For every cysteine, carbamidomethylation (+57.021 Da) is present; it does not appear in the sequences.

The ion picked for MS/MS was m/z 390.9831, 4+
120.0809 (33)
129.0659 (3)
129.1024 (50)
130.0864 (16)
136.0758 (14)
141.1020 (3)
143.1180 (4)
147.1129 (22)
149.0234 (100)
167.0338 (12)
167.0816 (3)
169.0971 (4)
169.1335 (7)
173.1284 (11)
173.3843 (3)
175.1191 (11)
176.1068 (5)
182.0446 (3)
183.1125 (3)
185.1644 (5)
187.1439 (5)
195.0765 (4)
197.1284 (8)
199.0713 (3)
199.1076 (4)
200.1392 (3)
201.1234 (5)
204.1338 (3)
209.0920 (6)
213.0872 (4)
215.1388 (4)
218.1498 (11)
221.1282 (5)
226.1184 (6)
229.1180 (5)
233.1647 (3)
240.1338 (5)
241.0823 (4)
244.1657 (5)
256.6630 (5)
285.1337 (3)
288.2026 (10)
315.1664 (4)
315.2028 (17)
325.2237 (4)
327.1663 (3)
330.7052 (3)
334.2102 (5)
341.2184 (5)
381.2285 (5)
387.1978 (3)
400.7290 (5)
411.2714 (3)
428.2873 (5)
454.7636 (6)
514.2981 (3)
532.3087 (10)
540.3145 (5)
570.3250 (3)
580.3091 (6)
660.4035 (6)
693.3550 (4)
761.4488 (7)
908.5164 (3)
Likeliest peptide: TNKPVIFTKSNLAK (0.99)
Mods: none
Mass error: -0.1 ppm
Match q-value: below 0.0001
Order not shown by the fragments: T1-P4, S10-L12
Matched peaks:
120.0809: immonium F
129.1024: y1-18
130.0864: y1-17
147.1129: y1
199.0713: b2-17
200.1392: y2-18
201.1234: y2-17
218.1498: y2
221.1282: b4^2
315.1664: internal SNL
325.2237: internal KPV
327.1663: b3-17
330.7052: y6^2
381.2285: y7^2
454.7636: y8^2
514.2981: y5-18
532.3087: y5
540.3145: b5
660.4035: y6
761.4488: y7
908.5164: y8

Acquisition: The proteins underwent trypsin digestion. Mass spectrometer: Orbitrap Fusion. Fragmentation method: HCD.